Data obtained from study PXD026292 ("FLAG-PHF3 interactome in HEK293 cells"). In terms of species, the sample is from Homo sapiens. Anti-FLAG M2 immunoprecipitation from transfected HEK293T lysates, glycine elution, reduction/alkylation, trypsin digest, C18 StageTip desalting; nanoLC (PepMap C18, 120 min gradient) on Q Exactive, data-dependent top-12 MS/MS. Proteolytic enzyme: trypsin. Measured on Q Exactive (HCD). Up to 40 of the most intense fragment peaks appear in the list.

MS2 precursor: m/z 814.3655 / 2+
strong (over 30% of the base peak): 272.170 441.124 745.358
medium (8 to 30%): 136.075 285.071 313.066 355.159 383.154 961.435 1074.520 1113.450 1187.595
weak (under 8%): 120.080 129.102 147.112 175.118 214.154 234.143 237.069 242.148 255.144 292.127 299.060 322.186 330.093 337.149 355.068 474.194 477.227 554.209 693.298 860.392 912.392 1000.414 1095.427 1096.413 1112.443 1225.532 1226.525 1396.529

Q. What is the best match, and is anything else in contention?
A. C[+45.9877]YQILTDPNFDPR
How sure: high, 99%

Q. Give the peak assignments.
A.
  120.080 imm(F)
  136.075 imm(Y)
  175.118 y1
  214.154 int(QI-CO)
  242.148 int(QI)
  255.144 y2-NH3
  272.170 y2
  285.071 a2
  292.127 int(YQ)
  313.066 b2
  441.124 b3
  474.194 int(DPNF)
  554.209 b4
  745.358 y6
  860.392 y7
  961.435 y8
  1074.520 y9
  1187.595 y10